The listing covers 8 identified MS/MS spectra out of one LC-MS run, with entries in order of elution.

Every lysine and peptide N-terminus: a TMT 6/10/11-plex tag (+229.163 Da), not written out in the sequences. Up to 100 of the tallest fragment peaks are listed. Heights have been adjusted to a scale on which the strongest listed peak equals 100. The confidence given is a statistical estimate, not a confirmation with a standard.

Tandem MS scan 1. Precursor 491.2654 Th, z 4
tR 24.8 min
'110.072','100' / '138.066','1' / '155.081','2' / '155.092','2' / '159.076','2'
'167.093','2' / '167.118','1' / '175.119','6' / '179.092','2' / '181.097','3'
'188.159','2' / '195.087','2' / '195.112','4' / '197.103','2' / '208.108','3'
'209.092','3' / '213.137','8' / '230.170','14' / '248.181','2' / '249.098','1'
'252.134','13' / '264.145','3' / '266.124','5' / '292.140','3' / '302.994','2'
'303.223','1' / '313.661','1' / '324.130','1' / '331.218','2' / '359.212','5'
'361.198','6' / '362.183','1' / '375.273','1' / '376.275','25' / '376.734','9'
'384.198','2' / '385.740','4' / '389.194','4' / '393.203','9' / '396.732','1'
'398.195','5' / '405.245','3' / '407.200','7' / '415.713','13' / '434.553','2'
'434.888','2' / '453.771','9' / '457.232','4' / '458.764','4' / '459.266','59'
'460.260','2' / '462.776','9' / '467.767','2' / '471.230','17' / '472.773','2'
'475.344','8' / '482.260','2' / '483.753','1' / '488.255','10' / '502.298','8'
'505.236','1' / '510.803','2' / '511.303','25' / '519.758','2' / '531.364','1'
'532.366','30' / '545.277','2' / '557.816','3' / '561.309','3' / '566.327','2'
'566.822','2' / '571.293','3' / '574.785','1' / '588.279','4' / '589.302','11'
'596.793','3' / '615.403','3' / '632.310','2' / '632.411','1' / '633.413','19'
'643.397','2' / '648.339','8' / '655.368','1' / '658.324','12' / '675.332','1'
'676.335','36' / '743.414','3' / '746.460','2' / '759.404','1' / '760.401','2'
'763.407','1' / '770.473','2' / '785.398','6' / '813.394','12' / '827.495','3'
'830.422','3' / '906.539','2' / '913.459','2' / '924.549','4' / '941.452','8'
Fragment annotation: y1 +K (376.275), y2 +V (475.344), y3 +G (532.366), y4 +T (633.413), y5 +H (770.473), y5 2+ (385.740), y6 +G (827.495), y7 +P (924.549), y7 2+ (462.776), y8 2+ +P (511.303), b1 +E (359.212), b2 +E (488.255), b3 +T (589.302), b4 +S (676.335), b5 +H (813.394), b5 2+ (407.200), b6 +Q (941.452), b6 2+ (471.230), b7 2+ +P (519.758), b9 2+ +PG (596.793), y4-H2O (615.403), y5-H2O 2+ (376.734), y6-H2O 2+ (405.245), y7-H2O (906.539), y7-H2O 2+ (453.771), y8-H2O 2+ (502.298), y9-H2O 2+ (566.327), y9-NH3 2+ (566.822), b3-H2O (571.293), b4-H2O (658.324), b5-H2O 2+ (398.195), b9-NH3 2+ (588.279), a1 (331.218), a2 (460.260), a3 (561.309), a4 (648.339), a5 (785.398), a6 (913.459), int. PG (155.081), int. TG (159.076), int. GH-CO (167.093), int. PP-CO (167.118), int. GH (195.087), int. PP (195.112), int. PPG (252.134), int. HQ (266.124), int. PGH (292.140), int. PPGH (389.194), Imm-H (110.072), intact tag (230.170)
Interpretation: EETSHQPPGHTGVK - 99%
Chemical formula: C79[13C]8H138N22[15N]2O27
Theoretical neutral mass: 1961.0372 Da
Share of listed intensity explained: 72%
Neutral mass: 1961.032 Da

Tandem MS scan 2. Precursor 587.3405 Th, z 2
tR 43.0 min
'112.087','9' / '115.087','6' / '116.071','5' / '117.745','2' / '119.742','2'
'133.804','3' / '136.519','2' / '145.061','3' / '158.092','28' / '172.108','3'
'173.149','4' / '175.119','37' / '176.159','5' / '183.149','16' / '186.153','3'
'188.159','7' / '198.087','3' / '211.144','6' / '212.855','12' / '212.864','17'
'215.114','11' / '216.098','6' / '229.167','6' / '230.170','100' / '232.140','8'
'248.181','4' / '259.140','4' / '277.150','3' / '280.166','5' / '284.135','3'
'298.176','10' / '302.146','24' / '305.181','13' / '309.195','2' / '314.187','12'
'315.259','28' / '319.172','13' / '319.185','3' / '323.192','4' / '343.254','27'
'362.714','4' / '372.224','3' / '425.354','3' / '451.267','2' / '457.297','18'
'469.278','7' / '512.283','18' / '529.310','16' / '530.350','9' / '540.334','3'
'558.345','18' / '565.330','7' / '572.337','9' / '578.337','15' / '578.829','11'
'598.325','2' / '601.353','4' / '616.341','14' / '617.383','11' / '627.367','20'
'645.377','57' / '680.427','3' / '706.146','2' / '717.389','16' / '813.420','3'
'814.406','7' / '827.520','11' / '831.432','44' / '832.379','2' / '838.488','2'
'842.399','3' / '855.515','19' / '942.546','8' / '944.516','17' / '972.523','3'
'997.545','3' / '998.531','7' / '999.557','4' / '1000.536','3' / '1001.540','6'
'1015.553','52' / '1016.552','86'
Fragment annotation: y1 +R (175.119), y2 +G (232.140), y3 +S (319.172), y5 +PI (529.310), y6 +S (616.341), y7 +T (717.389), y8 +N (831.432), b1 +I (343.254), b2 +N (457.297), b3 +T (558.345), b4 +S (645.377), b6 +PI (855.515), b7 +S (942.546), y1-NH3 (158.092), y2-NH3 (215.114), y3-NH3 (302.146), y5-NH3 (512.283), y6-H2O (598.325), y8-H2O (813.420), y8-NH3 (814.406), b3-H2O (540.334), b4-H2O (627.367), b6-NH3 (838.488), a1 (315.259), a3 (530.350), a4 (617.383), a6 (827.520), parent-H2O 2+ (578.337), parent-NH3 2+ (578.829), int. SG (145.061), int. PI-CO (183.149), int. NT-H2O (198.087), int. PI (211.144), int. NT (216.098), int. SPI-H2O (280.166), int. SPI (298.176), Imm-R-NH3 (112.087), intact tag (230.170)
Interpretation: INTSPISGR - 99%
Chemical formula: C47[13C]4H89N14[15N]O16
Theoretical neutral mass: 1172.6716 Da
Share of listed intensity explained: 65%
Neutral mass: 1172.666 Da

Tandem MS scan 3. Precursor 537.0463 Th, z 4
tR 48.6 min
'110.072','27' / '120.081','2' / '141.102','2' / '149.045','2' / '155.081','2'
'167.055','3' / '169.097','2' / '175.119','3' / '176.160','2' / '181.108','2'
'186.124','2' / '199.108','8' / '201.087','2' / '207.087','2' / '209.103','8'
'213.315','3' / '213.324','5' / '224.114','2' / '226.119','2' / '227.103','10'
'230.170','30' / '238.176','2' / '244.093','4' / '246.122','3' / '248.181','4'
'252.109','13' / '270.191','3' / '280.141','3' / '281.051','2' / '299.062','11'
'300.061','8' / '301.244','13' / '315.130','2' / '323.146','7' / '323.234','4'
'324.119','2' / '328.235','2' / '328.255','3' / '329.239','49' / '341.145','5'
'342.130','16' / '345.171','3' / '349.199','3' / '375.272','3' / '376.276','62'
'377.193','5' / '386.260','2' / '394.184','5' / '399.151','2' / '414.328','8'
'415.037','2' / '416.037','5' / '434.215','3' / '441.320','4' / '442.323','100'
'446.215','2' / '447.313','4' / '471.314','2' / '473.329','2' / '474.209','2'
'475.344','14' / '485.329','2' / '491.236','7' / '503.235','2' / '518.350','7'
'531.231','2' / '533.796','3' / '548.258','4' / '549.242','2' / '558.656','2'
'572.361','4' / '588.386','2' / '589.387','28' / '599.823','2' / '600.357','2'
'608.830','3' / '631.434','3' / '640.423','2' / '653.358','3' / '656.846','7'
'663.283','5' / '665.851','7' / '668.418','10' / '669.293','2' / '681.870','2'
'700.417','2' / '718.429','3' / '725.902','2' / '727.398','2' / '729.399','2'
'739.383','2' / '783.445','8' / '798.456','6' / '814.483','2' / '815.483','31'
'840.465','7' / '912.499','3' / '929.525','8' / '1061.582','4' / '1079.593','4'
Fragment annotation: y1 +K (376.276), y2 +V (475.344), y2 2+ (238.176), y3 +N (589.387), y4 +E (718.429), y5 +P (815.483), y6 +N (929.525), y7 2+ +H (533.796), y10 2+ +PAA (653.358), y11 2+ +G (681.870), y12 2+ +D (739.383), b1 +V (329.239), b2 +I (442.323), b4 +PE (668.418), b5 +D (783.445), b6 +G (840.465), b9 +PAA (1079.593), b10 2+ +H (608.830), b11 2+ +N (665.851), y3-NH3 (572.361), y4-H2O (700.417), y5-NH3 (798.456), y6-NH3 (912.499), b9-H2O (1061.582), b10-H2O 2+ (599.823), b11-H2O 2+ (656.846), a1 (301.244), a2 (414.328), a4 (640.423), int. PA-CO (141.102), int. GP (155.081), int. PA (169.097), int. AH-CO (181.108), int. PE-CO (199.108), int. AH (209.103), int. HN-CO (224.114), int. GPA (226.119), int. PE (227.103), int. EN (244.093), int. HN (252.109), int. AAH (280.141), int. AHN (323.146), int. PED-H2O (324.119), int. NPE (341.145), int. PED (342.130), int. PAAH (377.193), int. AAHN (394.184), int. PEDG (399.151), int. PAAHN (491.236), Imm-H (110.072), intact tag (230.170)
Interpretation: VIPEDGPAAHNPENVK - 99%
Chemical formula: C89[13C]8H155N23[15N]2O29
Theoretical neutral mass: 2144.1632 Da
Share of listed intensity explained: 79%
Neutral mass: 2144.156 Da

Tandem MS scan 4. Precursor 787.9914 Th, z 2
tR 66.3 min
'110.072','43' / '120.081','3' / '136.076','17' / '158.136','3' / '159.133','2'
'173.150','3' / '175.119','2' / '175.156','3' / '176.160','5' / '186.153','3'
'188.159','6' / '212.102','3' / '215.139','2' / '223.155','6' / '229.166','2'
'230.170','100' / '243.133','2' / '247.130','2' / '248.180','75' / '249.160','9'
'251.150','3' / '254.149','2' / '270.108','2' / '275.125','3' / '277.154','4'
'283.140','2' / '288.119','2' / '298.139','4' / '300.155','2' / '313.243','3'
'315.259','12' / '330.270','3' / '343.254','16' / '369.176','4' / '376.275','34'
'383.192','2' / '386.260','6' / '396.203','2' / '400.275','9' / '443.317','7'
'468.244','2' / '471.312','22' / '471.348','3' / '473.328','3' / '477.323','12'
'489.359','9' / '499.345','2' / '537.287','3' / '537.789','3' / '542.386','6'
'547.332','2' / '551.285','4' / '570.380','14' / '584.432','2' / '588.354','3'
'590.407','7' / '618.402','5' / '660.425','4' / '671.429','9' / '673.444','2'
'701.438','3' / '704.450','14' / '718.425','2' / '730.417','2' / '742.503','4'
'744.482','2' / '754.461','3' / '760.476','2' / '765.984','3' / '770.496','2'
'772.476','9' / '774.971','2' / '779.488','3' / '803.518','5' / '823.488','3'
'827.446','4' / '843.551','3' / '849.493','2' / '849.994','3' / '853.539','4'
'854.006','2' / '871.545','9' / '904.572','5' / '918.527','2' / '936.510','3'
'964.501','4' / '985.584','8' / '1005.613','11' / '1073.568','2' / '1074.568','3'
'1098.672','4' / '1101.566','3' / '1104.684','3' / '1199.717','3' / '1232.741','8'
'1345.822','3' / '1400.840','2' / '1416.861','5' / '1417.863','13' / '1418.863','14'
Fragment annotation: y1 +K (376.275), y2 +T (477.323), y3 +L (590.407), y4 +N (704.450), y5 +V (803.518), y6 +T (904.572), y7 +T (1005.613), y8 +V (1104.684), y10 +GA (1232.741), b1 +L (343.254), b2 +G (400.275), b3 +A (471.312), b4 +V (570.380), b5 +T (671.429), b6 +T (772.476), b7 +V (871.545), b8 +N (985.584), b9 +L (1098.672), b10 +T (1199.717), b6-H2O (754.461), b7-H2O (853.539), a1 (315.259), a3 (443.317), a4 (542.386), a6 (744.482), a7 (843.551), parent-NH3 2+ (779.488), intact tag (230.170)
Interpretation: LGAVTTVNLTK - 99%
Chemical formula: C65[13C]8H129N15[15N]2O20
Theoretical neutral mass: 1573.9809 Da
Share of listed intensity explained: 48%
Neutral mass: 1573.968 Da

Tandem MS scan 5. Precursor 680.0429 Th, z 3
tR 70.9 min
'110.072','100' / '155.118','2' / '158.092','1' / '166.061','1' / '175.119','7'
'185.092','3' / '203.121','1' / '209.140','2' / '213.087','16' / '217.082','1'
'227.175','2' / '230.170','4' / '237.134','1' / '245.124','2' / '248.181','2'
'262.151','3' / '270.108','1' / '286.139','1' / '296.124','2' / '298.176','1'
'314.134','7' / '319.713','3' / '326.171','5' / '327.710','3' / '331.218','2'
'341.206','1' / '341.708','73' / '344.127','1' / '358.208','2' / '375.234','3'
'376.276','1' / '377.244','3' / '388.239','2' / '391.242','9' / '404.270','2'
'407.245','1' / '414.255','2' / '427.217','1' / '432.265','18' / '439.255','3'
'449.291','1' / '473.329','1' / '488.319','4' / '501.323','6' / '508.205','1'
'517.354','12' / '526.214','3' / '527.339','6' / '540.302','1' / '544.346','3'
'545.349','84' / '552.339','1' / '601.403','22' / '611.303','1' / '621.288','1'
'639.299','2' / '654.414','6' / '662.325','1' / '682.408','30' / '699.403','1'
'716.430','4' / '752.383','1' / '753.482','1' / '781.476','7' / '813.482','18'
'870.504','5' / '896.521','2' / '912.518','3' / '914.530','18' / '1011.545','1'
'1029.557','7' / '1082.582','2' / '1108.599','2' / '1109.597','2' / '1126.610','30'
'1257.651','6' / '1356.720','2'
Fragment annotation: y1 +R (175.119), y2 +S (262.151), y3 +L (375.234), y4 +L (488.319), y5 +I (601.403), y6 +D (716.430), y7 +P (813.482), y7 2+ (407.245), y8 +T (914.530), y9 +D (1029.557), y10 +P (1126.610), y11 +M (1257.651), y12 +V (1356.720), b1 +T (331.218), b2 +T (432.265), b3 +I (545.349), b4 +H (682.408), b4 2+ (341.708), b5 +V (781.476), b5 2+ (391.242), b6 +M (912.518), y1-NH3 (158.092), y2-NH3 (245.124), y3-NH3 (358.208), y6-NH3 (699.403), y8-H2O (896.521), y9-H2O (1011.545), y10-H2O (1108.599), b2-H2O (414.255), b3-H2O (527.339), a2 (404.270), a3 (517.354), a4 (654.414), a5 (753.482), int. PD-CO (185.092), int. HV-CO (209.140), int. PD (213.087), int. DT (217.082), int. IL (227.175), int. HV (237.134), int. PDT-H2O (296.124), int. PDT (314.134), int. PDI (326.171), int. MPD (344.127), int. TPDI (427.217), int. PDIL (439.255), int. PDTPD (526.214), int. PDILL (552.339), int. PDTPDI (639.299), Imm-H (110.072), intact tag (230.170), y10-H2O iso1 (1109.597)
Interpretation: TTIHVMPDTPDILLSR - 99%
Chemical formula: C87[13C]4H153N22[15N]O27S
Theoretical neutral mass: 2037.1132 Da
Share of listed intensity explained: 91%
Neutral mass: 2037.107 Da

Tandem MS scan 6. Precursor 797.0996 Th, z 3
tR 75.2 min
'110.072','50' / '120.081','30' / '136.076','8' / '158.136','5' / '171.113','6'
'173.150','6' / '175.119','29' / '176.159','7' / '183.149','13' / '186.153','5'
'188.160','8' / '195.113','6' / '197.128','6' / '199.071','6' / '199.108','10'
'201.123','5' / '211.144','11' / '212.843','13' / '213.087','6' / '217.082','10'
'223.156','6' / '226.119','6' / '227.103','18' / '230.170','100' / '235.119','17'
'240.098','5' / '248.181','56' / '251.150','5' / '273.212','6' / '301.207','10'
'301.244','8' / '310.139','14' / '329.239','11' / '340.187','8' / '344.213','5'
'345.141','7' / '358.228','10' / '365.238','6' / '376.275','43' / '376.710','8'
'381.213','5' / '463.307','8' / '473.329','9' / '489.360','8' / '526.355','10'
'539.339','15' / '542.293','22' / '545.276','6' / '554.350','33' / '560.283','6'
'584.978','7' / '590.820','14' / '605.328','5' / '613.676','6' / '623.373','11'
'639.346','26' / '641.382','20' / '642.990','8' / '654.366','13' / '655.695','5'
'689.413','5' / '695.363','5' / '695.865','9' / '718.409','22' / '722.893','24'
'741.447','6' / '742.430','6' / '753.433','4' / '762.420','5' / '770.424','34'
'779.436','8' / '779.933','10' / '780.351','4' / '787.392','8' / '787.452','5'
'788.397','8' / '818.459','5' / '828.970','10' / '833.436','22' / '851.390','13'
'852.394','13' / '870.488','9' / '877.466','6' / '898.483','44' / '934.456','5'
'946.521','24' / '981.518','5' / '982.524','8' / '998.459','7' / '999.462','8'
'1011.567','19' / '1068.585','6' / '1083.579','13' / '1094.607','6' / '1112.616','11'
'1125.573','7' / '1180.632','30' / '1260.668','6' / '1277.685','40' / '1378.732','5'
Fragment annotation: y1 +R (175.119), y5 (605.328), y6 +L (718.409), y7 +D (833.436), y8 +L (946.521), y9 +H (1083.579), y9 2+ (542.293), y10 +P (1180.632), y10 2+ (590.820), y11 +P (1277.685), y11 2+ (639.346), y12 +T (1378.732), b1 +A (301.207), b2 +G (358.228), b4 +PV (554.350), b5 +S (641.382), b6 +E (770.424), b7 +Q (898.483), b8 +L (1011.567), b9 +T (1112.616), y11-NH3 (1260.668), b5-H2O (623.373), b9-H2O (1094.607), a1 (273.212), a4 (526.355), a6 (742.430), a7 (870.488), int. SEQ (345.141), int. PPHLD (560.283), Imm-H (110.072), intact tag (230.170)
Interpretation: AGPVSEQLTPPHLDLTSLER - 99%
Chemical formula: C102[13C]4H174N27[15N]O34
Theoretical neutral mass: 2388.2852 Da
Share of listed intensity explained: 50%
Neutral mass: 2388.277 Da

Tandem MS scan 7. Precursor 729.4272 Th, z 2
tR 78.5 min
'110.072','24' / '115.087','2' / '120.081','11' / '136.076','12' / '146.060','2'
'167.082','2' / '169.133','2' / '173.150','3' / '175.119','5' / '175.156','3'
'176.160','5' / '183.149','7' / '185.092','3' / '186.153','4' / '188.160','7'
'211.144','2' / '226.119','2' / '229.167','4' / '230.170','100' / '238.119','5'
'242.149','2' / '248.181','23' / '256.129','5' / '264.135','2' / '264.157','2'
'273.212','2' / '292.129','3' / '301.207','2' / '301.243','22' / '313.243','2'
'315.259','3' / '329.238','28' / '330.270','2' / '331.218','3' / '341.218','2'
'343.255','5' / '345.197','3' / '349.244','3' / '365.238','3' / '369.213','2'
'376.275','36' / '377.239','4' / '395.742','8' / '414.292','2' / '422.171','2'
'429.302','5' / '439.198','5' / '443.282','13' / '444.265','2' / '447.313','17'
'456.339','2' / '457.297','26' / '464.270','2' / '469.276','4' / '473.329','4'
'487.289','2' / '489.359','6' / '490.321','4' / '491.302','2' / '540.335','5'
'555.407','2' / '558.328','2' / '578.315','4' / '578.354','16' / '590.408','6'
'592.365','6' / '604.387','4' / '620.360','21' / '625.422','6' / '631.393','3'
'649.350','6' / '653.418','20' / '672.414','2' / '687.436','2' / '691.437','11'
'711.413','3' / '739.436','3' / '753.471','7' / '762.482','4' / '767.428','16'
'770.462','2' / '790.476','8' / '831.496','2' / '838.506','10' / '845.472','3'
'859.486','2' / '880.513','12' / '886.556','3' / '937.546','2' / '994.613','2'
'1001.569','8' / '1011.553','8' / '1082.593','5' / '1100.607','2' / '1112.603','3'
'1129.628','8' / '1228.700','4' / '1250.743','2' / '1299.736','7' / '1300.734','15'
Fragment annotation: y1 +K (376.275), y2 +A (447.313), y3 +M (578.354), y4 +L (691.437), y5 +F (838.506), y6 +Y (1001.569), y7 +Q (1129.628), b1 +V (329.238), b2 +Q (457.297), b3 +Y (620.360), b4 +F (767.428), b5 +L (880.513), b6 +M (1011.553), b7 +A (1082.593), y7-NH3 (1112.603), a1 (301.243), a2 (429.302), a3 (592.365), a4 (739.436), int. QYF (439.198), Imm-F (120.081), Imm-Y (136.076), intact tag (230.170)
Interpretation: VQYFLMAK - 99%
Chemical formula: C64[13C]8H114N12[15N]2O15S
Theoretical neutral mass: 1456.8518 Da
Share of listed intensity explained: 53%
Neutral mass: 1456.840 Da

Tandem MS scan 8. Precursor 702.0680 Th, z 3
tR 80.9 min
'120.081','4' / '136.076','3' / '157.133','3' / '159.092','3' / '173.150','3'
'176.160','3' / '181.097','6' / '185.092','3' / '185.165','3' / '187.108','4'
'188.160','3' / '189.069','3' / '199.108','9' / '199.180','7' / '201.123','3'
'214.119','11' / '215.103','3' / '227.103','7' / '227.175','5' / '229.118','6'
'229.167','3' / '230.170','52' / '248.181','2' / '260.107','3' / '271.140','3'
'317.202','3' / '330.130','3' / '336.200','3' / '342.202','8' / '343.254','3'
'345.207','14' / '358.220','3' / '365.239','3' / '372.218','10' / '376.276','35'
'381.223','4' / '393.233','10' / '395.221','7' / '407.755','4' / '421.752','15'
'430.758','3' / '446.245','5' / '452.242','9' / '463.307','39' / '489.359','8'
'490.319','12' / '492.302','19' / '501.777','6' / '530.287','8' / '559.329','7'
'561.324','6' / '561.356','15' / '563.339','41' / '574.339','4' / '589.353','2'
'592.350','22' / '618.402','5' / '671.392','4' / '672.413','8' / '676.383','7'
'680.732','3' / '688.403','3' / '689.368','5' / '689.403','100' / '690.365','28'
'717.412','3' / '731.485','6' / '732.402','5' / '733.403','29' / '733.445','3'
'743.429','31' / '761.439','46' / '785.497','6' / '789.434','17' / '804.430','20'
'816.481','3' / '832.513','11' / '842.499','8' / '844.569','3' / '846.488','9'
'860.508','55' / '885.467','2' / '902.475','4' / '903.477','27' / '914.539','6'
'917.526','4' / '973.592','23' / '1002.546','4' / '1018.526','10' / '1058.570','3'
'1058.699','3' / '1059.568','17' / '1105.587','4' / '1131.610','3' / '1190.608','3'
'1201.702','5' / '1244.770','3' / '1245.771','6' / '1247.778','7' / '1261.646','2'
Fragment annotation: y1 +K (376.276), y2 +S (463.307), y3 +E (592.350), y4 +P (689.403), y4 2+ (345.207), y5 +D (804.430), y7 +DV (1018.526), y8 +I (1131.610), b1 +Y (393.233), b2 +V (492.302), b3 +A (563.339), b5 +PT (761.439), b6 +V (860.508), b7 +L (973.592), b9 +ID (1201.702), y3-H2O (574.339), y4-H2O (671.392), y4-H2O 2+ (336.200), b5-H2O (743.429), b6-H2O (842.499), a1 (365.239), a5 (733.445), a6 (832.513), int. PT-H2O (181.097), int. DV-CO (187.108), int. PT (199.108), int. LI-CO (199.180), int. TV (201.123), int. DV (215.103), int. PE (227.103), int. LI (227.175), int. ID (229.118), int. DVD (330.130), int. LID (342.202), Imm-Y (136.076), intact tag (230.170)
Interpretation: YVAPTVLIDVDPESK - 99%
Chemical formula: C91[13C]8H160N18[15N]2O29
Theoretical neutral mass: 2103.1869 Da
Share of listed intensity explained: 60%
Neutral mass: 2103.182 Da
Probably co-isolated: SPFEVNVGMALGDANK [z=3] - y2 (490.319), b3 (561.324), y3 (561.356), y4 (676.383), b4 (690.365), y5 (733.403), b5 (789.434), y6 (846.488), b6 (903.477), y7 (917.526), b7 (1002.546), b8 (1059.568), y9 (1105.587), b9 (1190.608), b10 (1261.646)

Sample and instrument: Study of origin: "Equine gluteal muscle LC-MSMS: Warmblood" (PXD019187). Material from Equus caballus was analysed. Recorded for this sample: strain: Warmblood; material: gluteus medius muscle; mixed groups: myofibrillar myopathy and control horses in one TMT10 set; extract: RIPA buffer protein extract, tryptic peptides. Proteins were cut into peptides with trypsin. Which instrument? Q Exactive HF.